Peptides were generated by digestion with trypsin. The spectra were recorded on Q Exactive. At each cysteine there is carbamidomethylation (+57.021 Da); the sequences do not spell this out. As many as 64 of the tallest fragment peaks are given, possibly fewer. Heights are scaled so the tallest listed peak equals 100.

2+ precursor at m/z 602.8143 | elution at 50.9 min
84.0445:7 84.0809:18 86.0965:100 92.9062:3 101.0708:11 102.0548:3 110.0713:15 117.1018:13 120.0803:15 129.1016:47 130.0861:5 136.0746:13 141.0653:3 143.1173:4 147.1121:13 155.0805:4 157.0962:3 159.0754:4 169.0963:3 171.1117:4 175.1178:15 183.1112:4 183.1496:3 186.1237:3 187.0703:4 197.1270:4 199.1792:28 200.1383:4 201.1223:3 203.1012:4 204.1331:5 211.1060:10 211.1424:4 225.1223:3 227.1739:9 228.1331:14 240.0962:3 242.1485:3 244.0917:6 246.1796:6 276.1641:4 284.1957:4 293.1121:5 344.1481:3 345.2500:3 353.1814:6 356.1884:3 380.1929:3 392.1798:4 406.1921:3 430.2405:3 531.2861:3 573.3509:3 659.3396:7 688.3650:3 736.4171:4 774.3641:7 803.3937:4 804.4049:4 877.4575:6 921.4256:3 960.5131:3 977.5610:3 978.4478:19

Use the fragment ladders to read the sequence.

Precursor m/z = 602.8143, charge = 2+, neutral mass = 1203.614 Da.

y ions read from the C-terminal end; the starting point is water plus a proton (19.018):
y2 203.1012: +184.0834 = possibly P + S
y4 430.2405: +227.1393 = possibly A + R, or L/I + N, or Q + V
y5 531.2861: +101.0456 = T
y6 659.3396: +128.0535 = Q
y7 774.3641: +115.0245 = D
y8 921.4256: +147.0615 = F
y9 978.4478: +57.0222 = G
End of the y ladder to MH+: 226.17 = tentatively L/I + L/I

b series, reading in from the N-terminus, initial value a proton (1.007):
b2 227.1739: +226.1666 = tentatively L/I + L/I
b3 284.1957: +57.0218 = G

So far the sequence reads [gap 226.1666]GFDQT[gap 227.1393][gap 184.0834], with masses in place of the unread parts.

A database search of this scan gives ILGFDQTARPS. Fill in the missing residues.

The gap of 226.1666 is IL, calculated 226.168.
The gap of 227.1393 is AR, calculated 227.138.
The gap of 184.0834 is PS, calculated 184.085.
The peptide's calculated mass is 1203.625 Da.

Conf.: near certain, 99%
Peaks accounted for:
- imm. L/I, 86.10
- a2, 199.18
- y9, 978.45
- imm. F, 120.08
- imm. Q, 101.07
- b2, 227.17
- imm. Q-NH3, 84.04
- y7, 774.36
- y6, 659.34
- b3, 284.20
- y2, 203.10
- y4, 430.24
- y5, 531.29
- y8, 921.43
Likely also present: VQQLYEVVVK (2+, m/z 602.85): y1 147.11, b2 228.13, y2 246.18, y3 345.25, b3 356.19, y6 736.42, y8 977.56